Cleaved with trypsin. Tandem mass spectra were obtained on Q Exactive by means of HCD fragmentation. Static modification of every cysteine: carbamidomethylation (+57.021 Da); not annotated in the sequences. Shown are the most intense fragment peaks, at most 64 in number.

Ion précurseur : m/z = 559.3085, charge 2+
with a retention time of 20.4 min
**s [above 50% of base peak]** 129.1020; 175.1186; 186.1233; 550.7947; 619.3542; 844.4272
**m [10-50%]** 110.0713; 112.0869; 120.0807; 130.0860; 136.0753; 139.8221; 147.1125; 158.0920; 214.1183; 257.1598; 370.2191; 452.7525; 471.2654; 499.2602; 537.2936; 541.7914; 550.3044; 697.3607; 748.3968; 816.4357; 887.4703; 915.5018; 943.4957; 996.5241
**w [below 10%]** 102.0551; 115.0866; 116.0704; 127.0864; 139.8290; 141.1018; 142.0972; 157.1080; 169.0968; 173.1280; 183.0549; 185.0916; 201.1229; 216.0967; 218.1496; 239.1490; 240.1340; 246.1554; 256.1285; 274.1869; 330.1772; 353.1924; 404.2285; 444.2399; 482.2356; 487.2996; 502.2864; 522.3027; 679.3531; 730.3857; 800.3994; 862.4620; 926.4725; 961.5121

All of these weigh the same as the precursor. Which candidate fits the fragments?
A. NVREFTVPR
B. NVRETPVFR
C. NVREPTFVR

C
Number of matched b and y ions: 9 for A, 10 for B and 13 for C.

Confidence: 99%
Annotated peaks: 175.1186 -> y1, 274.1869 -> y2, 522.3027 -> y4, 619.3542 -> y5, 748.3968 -> y6, 452.7525 -> y7++, 502.2864 -> y8++, 214.1183 -> b2, 370.2191 -> b3, 499.2602 -> b4, 697.3607 -> b6, 844.4272 -> b7, 943.4957 -> b8, 157.1080 -> y1-H2O, 158.0920 -> y1-NH3, 257.1598 -> y2-NH3, 404.2285 -> y3-NH3, 730.3857 -> y6-H2O, 887.4703 -> y7-NH3, 444.2399 -> y7-NH3++, 353.1924 -> b3-NH3, 482.2356 -> b4-NH3, 679.3531 -> b6-H2O, 926.4725 -> b8-NH3, 186.1233 -> a2, 471.2654 -> a4, 816.4357 -> a7, 915.5018 -> a8, 550.3044 -> precursor-H2O++, 550.7947 -> precursor-NH3++, 102.0551 -> imm. E, 112.0869 -> imm. R-NH3, 120.0807 -> imm. F